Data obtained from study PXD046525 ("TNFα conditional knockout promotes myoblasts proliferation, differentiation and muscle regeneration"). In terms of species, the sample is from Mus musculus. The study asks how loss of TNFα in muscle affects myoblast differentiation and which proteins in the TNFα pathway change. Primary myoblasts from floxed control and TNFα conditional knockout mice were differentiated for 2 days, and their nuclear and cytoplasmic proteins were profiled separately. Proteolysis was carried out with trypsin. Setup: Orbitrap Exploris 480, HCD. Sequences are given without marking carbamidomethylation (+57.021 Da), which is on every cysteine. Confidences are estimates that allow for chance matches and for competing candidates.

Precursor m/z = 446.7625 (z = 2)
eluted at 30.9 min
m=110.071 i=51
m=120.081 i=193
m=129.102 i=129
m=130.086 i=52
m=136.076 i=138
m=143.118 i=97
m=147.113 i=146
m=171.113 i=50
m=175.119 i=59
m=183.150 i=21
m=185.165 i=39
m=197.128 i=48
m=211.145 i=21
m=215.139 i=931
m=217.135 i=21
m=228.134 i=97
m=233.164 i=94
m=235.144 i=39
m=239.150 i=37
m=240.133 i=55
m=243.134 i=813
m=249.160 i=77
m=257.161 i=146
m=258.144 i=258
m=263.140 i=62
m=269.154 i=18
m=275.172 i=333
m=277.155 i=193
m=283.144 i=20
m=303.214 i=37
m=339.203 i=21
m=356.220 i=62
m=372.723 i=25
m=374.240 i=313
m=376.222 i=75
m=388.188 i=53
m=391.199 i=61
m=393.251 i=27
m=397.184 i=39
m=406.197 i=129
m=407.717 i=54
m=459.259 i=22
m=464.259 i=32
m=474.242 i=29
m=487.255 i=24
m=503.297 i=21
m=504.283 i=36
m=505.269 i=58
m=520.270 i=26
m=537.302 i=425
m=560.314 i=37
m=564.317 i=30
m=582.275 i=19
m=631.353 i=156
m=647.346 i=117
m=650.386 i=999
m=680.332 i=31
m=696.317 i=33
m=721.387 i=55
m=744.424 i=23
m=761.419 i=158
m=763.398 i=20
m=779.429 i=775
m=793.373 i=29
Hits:
1) IEIYVQK 99%
Formula: C42H69N9O12
Precursor error: +4.3 ppm
Share of listed intensity explained: 79%
Backbone bonds with an ion: 6 of 6
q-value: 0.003
Neutral mass: 891.510 Da
Termini: one end was not made by the enzyme
Labelled peaks: 129.102 [y(1)-H2O] | 130.086 [y(1)-NH3] | 136.076 [imm Y] | 147.113 [y(1)] | 215.139 [a(2)] | 228.134 [int VQ] | 235.144 [int YV-CO] | 243.134 [b(2)] | 249.160 [int IY-CO] | 257.161 [y(2)-H2O] | 258.144 [y(2)-NH3] | 263.140 [int YV] | 269.154 [y(4) 2+] | 275.172 [y(2)] | 277.155 [int IY] | 356.220 [b(3)] | 374.240 [y(3)] | 376.222 [int IYV] | 388.188 [int EIY-H2O] | 391.199 [int YVQ] | 406.197 [int EIY] | 504.283 [int IYVQ] | 505.269 [int EIYV] | 537.302 [y(4)] | 650.386 [y(5)] | 761.419 [y(6)-H2O] | 779.429 [y(6)]